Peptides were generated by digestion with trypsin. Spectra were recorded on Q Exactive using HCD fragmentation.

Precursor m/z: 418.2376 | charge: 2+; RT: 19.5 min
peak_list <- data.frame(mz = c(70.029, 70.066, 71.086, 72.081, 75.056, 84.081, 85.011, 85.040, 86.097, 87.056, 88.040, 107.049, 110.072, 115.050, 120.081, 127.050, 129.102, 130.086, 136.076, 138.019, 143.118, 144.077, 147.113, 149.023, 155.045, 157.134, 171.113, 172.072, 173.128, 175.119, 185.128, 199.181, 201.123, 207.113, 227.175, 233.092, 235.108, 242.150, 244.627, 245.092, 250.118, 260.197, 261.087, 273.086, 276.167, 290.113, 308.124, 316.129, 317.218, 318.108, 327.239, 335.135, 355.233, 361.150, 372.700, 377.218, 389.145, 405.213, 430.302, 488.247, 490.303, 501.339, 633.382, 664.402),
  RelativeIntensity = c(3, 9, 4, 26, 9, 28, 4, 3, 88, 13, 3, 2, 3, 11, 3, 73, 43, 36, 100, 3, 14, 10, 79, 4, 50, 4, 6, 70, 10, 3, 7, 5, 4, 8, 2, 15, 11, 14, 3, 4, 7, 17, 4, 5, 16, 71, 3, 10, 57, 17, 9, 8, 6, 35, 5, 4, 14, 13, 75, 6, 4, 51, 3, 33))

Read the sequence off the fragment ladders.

Given a precursor m/z of 418.2376 and a charge of 2+, the neutral mass equals 834.461 Da.

The y ions, taken from the C-terminus, build up from water plus a proton (19.018):
y1 147.113: +128.095 = K
y2 260.197: +113.084 = L/I
y3 317.218: +57.021 = G
y4 430.302: +113.084 = L/I
y5 501.339: +71.037 = A
y6 664.402: +163.063 = Y
How far from the last y ion to MH+? 171.07 = a gap consistent with G + N

b ladder from the N-terminus, baseline proton = 1.007:
b2 172.072: +171.065 = a gap consistent with G + N
b3 335.135: +163.063 = Y

Partial sequence: {171.065}YALGLK. Mass does not tell L from I, so L stands for either.

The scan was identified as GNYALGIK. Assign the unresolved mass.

GN accounts for the 171.065 gap (calc. 171.064).
The peptide's calculated mass is 834.460 Da.

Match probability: 0.99
Ion assignments: 147.11 = y1, 260.20 = y2, 317.22 = y3, 430.30 = y4, 501.34 = y5, 664.40 = y6, 172.07 = b2, 335.14 = b3, 129.10 = y1-H2O, 130.09 = y1-NH3, 155.05 = b2-NH3, 318.11 = b3-NH3, 389.15 = b4-NH3, 144.08 = a2, 143.12 = int LG-CO, 157.13 = int AL-CO, 171.11 = int LG, 185.13 = int AL, 207.11 = int YA-CO, 235.11 = int YA, 242.15 = int ALG, 355.23 = int ALGI, 405.21 = int YALG, 84.08 = imm K-NH3, 86.10 = imm L/I, 87.06 = imm N, 136.08 = imm Y